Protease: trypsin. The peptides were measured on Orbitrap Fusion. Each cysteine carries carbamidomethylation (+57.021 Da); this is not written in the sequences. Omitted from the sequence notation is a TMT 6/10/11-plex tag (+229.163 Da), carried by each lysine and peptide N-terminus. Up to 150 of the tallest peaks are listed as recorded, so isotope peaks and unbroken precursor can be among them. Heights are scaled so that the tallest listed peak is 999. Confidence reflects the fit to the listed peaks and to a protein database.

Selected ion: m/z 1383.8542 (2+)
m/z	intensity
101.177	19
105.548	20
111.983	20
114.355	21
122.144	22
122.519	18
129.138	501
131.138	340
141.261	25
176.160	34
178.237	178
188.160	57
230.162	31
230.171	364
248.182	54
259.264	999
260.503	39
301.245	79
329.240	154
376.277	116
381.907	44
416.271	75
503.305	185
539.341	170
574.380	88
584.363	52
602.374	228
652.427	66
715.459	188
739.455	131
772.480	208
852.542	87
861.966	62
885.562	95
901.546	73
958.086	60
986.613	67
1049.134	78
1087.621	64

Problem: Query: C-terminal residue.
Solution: K (lysine).

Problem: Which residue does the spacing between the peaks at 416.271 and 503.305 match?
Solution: Peak-to-peak difference 87.034; matches serine (S), residue mass 87.032.

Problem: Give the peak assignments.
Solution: y1 376.28; y2 539.34; y3 652.43; y4 739.46; y5 852.54; b1 329.24; b2 416.27; b3 503.31; b4 602.37; b5 715.46; b6 772.48; b7 885.56; b8 986.61; b13^2 901.55; b14^2 958.09; b4-18 584.36; b16-18^2 1049.13; a1 301.25; a4 574.38; cleaved tag 230.17; reporter 129.14; reporter 131.14

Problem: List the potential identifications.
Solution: VSSVLGLTISKEELISIYK
Estimated probability: 90%
Other possibilities: none